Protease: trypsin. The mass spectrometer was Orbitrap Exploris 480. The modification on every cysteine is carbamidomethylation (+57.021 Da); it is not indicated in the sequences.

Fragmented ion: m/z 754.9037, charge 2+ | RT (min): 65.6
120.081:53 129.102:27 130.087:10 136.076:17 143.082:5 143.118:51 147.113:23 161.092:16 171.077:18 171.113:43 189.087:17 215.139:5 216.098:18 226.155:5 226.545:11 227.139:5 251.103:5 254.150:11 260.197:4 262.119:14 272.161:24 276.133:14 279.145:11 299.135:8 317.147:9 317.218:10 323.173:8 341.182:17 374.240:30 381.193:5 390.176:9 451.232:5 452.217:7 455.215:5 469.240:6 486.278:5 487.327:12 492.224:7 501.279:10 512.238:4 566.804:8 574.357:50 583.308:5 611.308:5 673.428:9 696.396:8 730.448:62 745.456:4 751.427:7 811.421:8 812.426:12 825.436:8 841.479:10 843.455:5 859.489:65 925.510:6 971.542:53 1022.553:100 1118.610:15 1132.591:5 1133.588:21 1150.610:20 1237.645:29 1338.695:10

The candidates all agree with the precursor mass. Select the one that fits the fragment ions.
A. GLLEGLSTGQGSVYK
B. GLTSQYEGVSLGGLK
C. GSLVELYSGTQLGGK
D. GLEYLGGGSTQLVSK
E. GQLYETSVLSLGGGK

Answer: B, GLTSQYEGVSLGGLK. How many b and y ions does each candidate match? 3 for A, 15 for B, 2 for C, 4 for D and 2 for E.

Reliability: 99%
Peak labels: y1-H2O = 129.102, y1-NH3 = 130.087, imm(Y) = 136.076, a2 = 143.118, y1 = 147.113, internal TS-CO = 161.092, internal TS-H2O = 171.077, b2 = 171.113, internal TS = 189.087, internal LT = 215.139, internal SQ = 216.098, b3-H2O = 254.150, y2 = 260.197, b3 = 272.161, internal TSQ-H2O = 299.135, internal TSQ = 317.147, y3 = 317.218, b4-H2O = 341.182, y4 = 374.240, b5-H2O = 469.240, y5 = 487.327, y11-H2O^2 = 566.804, y6 = 574.357, y7 = 673.428, y8 = 730.448, y9-H2O = 841.479, y9 = 859.489, y10 = 1022.553, y11-NH3 = 1133.588, y11 = 1150.610, y12 = 1237.645, y13 = 1338.695